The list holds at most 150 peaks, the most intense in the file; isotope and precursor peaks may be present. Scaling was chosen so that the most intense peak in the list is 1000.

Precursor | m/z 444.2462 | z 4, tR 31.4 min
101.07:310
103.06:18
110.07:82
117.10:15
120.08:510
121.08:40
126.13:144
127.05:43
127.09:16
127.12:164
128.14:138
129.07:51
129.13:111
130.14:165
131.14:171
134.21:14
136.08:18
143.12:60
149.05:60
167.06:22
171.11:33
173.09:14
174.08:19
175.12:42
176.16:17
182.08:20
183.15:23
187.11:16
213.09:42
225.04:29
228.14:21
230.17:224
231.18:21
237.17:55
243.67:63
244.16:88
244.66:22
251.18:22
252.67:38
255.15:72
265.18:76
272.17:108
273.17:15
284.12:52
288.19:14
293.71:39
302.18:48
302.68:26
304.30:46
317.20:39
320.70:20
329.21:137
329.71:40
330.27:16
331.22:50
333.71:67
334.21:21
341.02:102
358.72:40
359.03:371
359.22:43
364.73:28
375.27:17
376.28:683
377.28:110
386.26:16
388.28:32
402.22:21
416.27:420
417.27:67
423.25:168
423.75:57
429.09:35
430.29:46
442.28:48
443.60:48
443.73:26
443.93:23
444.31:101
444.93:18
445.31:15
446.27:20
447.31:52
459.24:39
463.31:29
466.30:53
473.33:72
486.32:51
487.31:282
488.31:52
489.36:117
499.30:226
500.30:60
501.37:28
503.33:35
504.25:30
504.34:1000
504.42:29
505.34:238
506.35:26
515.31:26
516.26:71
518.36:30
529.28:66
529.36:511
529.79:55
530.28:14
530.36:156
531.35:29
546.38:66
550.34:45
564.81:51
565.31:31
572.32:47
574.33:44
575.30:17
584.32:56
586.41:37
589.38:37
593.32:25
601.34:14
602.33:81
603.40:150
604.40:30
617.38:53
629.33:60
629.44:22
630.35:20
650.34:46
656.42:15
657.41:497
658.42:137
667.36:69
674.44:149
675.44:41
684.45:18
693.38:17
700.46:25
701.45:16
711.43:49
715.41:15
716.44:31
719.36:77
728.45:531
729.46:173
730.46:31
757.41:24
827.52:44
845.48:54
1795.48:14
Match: [TMT6plex]-VHHLEPDAFGGLPR
Reliability: secure, 99%
Mods: a TMT 6/10/11-plex tag on the N-terminus
Precursor error: +1.8 ppm
Bond coverage: 10 of 13
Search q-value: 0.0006
Precursor neutral mass: 1772.956 Da
Order taken from the database: V1-H2, P6-D7, G11-L12
Peak assignments: [(110.07, "imm. H"), (120.08, "imm. F"), (121.08, "imm. F isotope"), (126.13, "tag reporter"), (127.12, "tag reporter"), (128.14, "tag reporter"), (129.13, "tag reporter"), (130.14, "tag reporter"), (131.14, "tag reporter"), (175.12, "y1"), (230.17, "cleaved tag"), (231.18, "cleaved tag isotope"), (255.15, "y2-NH3"), (272.17, "y2"), (273.17, "y2 isotope"), (302.18, "b3^2+"), (302.68, "b3^2+ isotope"), (358.72, "b4^2+"), (423.25, "b5^2+"), (423.75, "b5^2+ isotope"), (442.28, "y4"), (466.30, "b2"), (499.30, "y5"), (500.30, "y5 isotope"), (529.28, "b7^2+"), (564.81, "b8^2+"), (565.31, "b8^2+ isotope"), (716.44, "b4"), (845.48, "b5")]

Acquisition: This sample is of Rattus norvegicus origin. Experimental condition: material: adenohypophysis; multiplexed conditions: negative control and GnRH (gonadorelin) treated. Digestion was done with trypsin. Setup: Q Exactive HF, HCD.